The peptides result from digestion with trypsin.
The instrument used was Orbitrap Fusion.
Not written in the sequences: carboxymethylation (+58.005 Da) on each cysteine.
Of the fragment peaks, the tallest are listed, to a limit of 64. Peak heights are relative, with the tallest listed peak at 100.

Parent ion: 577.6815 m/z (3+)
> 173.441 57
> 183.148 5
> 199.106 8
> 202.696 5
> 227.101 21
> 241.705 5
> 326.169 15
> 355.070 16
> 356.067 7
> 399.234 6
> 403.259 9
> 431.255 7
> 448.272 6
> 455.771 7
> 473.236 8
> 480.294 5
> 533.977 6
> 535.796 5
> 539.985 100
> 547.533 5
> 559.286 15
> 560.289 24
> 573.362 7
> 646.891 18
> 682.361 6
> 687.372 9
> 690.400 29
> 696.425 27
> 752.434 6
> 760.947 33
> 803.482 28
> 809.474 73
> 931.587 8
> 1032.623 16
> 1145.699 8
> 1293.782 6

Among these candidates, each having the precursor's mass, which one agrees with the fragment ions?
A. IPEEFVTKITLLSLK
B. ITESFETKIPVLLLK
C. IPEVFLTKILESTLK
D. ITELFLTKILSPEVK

C, sequence IPEVFLTKILESTLK.

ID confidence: 0.99
Fragment matches: 183.15: a2, 199.11: internal PE-CO, 227.10: internal PE, 326.17: internal PEV, 448.27: y4, 455.77: b8-H2O 2+, 473.24: internal PEVF, 539.99: y14 3+, 560.29: y5-NH3, 573.36: y10 2+, 646.89: y11 2+, 687.37: internal PEVFLT, 690.40: y6, 696.43: y12 2+, 752.43: y13-NH3 2+, 760.95: y13 2+, 803.48: y7, 809.47: y14 2+, 1032.62: y9, 1145.70: y10